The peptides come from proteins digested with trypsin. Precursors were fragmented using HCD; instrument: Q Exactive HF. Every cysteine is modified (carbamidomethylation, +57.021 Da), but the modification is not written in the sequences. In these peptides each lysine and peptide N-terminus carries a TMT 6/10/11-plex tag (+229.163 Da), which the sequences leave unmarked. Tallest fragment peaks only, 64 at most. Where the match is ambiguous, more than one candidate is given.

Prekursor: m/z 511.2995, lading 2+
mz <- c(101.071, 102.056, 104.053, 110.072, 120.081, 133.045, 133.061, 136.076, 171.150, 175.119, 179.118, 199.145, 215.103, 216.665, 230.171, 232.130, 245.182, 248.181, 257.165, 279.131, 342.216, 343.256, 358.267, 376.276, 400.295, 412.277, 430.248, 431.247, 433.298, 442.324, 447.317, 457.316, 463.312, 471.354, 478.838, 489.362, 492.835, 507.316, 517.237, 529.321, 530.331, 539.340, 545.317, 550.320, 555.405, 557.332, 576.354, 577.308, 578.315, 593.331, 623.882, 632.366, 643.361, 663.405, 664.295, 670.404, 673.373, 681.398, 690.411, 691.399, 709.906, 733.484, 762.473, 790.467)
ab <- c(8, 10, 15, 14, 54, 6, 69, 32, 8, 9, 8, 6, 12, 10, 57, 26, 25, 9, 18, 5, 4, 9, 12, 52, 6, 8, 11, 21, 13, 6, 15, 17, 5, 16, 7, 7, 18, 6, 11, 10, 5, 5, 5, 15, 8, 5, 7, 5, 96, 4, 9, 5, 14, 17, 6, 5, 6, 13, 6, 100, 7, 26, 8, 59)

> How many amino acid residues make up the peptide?
Residues: 7.

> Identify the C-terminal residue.
Asparagine, i.e. N.

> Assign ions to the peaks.
120.081 imm F, 133.061 y1, 171.150 int(VV-CO), 199.145 int(VV), 215.103 y2-NH3, 230.171 whole tag, 232.130 y2, 431.247 b2, 550.320 a3, 578.315 b3, 663.405 a4, 691.399 b4, 762.473 a5, 790.467 b5

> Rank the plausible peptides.
SNFIVVN, probability 98%

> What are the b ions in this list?
b2, b3, b4 and b5.

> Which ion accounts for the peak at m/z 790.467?
The annotation at m/z 790.467 is b5, which stands for the first 5 residues (SNFIV), charge 1+.